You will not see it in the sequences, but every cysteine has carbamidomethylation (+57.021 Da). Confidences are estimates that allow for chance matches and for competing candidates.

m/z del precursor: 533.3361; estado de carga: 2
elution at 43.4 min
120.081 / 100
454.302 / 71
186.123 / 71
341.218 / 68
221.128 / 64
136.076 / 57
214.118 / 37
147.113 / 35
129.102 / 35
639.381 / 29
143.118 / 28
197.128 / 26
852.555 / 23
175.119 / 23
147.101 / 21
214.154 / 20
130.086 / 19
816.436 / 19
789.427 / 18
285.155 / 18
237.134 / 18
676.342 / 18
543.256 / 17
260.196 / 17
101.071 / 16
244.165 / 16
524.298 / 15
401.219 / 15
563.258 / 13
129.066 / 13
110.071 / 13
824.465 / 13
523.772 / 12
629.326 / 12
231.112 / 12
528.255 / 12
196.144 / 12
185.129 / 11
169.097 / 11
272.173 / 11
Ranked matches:
  NVALTIPPLK	99%
Mods: none; Chemical formula: C50H88N12O13; Precursor error: -1.6 ppm; Share of listed intensity explained: 31%; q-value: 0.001; Stretches of unproven order: N1-V2, L4-I6
Explained peaks: 129.102: y1-H2O, 130.086: y1-NH3, 147.113: y1, 186.123: a2, 214.118: b2, 260.196: y2, 285.155: b3, 454.302: y4, 852.555: y8

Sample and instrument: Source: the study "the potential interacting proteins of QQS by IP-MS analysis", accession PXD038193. Derived from Arabidopsis thaliana. Sample conditions: material: anthers; time: flower stage 12-15; genotype: QQS overexpression (35S:QQS-GFP); extract: anti-GFP immunoprecipitation. The proteins underwent trypsin digestion. MS instrument: LTQ | fragmentation: HCD.